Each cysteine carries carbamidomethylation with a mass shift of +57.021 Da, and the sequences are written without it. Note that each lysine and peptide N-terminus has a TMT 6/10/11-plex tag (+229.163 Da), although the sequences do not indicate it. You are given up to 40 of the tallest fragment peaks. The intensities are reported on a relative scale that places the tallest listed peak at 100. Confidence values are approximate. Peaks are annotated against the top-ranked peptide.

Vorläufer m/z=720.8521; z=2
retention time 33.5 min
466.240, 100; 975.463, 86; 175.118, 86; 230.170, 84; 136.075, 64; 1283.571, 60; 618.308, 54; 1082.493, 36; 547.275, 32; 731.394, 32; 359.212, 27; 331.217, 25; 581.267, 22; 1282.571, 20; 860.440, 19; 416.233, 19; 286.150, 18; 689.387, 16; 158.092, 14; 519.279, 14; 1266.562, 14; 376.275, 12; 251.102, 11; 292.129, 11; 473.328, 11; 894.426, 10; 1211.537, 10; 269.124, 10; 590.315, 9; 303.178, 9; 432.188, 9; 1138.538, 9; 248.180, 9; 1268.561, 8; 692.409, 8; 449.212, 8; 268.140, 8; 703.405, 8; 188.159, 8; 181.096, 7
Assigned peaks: 175.118 y1+, 303.178 y2+, 466.240 y3+, 581.267 y4+, 894.426 y7+, 1082.493 y9+, 359.212 b1+, 416.233 b2+, 547.275 b3+, 618.308 b4+, 731.394 b5+, 860.440 b6+, 975.463 b7+, 158.092 y1-NH3+, 286.150 y2-NH3+, 449.212 y3-NH3+, 331.217 a1+, 519.279 a3+, 590.315 a4+, 292.129 internal YQ, 136.075 immonium Y, 230.170 intact tag
Sequence: EGMALEDYQR
Certainty: confident, 99%
Mods: only the fixed ones
Chemical formula: C58[13C]4H98N15[15N]O21S
Error: -1.5 ppm
Explained intensity: 77%
Cleavages seen: 9 of 9
Protein match: mRNA export factor GLE1 (GLE1, Q53GS7)
Position in protein: 540-549
Precursor neutral mass: 1439.690 Da
Stretches of unproven order: none

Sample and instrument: The biological material was derived from Homo sapiens. Conditions of this sample: strain: SaOS-2; material: osteosarcoma cells; tmt mix: MST4 overexpression and empty vector control, three replicates each. The protease used was trypsin. How were the spectra acquired? On Orbitrap Fusion, using HCD.